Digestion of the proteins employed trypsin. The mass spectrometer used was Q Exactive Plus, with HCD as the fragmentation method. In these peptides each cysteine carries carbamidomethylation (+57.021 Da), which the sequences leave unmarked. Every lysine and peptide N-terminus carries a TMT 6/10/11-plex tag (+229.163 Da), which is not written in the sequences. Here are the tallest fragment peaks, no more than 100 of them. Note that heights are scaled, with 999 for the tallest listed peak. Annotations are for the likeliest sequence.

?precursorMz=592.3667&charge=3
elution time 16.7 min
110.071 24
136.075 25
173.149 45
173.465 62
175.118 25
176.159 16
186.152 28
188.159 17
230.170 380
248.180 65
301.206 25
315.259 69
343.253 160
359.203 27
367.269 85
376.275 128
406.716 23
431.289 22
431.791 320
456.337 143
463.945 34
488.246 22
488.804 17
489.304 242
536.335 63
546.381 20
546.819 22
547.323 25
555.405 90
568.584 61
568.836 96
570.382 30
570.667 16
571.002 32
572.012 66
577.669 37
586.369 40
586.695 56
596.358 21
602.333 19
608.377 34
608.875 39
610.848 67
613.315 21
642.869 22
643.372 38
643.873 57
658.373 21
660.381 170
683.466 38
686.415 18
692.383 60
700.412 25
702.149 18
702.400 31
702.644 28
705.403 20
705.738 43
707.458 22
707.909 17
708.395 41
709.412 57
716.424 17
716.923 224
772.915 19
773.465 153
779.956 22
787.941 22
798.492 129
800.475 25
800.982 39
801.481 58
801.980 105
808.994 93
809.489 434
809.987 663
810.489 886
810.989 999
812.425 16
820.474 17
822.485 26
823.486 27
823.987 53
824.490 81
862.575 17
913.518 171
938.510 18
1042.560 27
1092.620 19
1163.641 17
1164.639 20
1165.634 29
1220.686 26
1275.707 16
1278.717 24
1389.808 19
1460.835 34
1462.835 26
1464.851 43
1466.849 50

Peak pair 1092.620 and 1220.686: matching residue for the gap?
Observed difference: 128.066. Matching residue: glutamine (Q). Residue mass: 128.059.

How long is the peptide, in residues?
It contains 9 residues.

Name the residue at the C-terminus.
That is lysine (K).

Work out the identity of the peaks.
y1 376.275, y2(2+) 367.269, y3 862.575, y3(2+) 431.791, y4(2+) 489.304, y5 1092.620, y5(2+) 546.819, y6 1220.686, y6(2+) 610.848, y7(2+) 660.381, y8(2+) 716.923, b1 343.253, b2 456.337, b3 555.405, b4 683.466, b5 798.492, b6 913.518, b7 1042.560, b8(2+) 700.412, y6-NH3(2+) 602.333, a1 315.259, prec-H2O(3+) 586.369, prec-NH3(3+) 586.695, tag ion 230.170, y5(2+) 13C 547.323

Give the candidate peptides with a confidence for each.
  LIVQDDEKK [0.99]

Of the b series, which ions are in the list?
b1, b2, b3, b4, b5, b6, b7 and b8.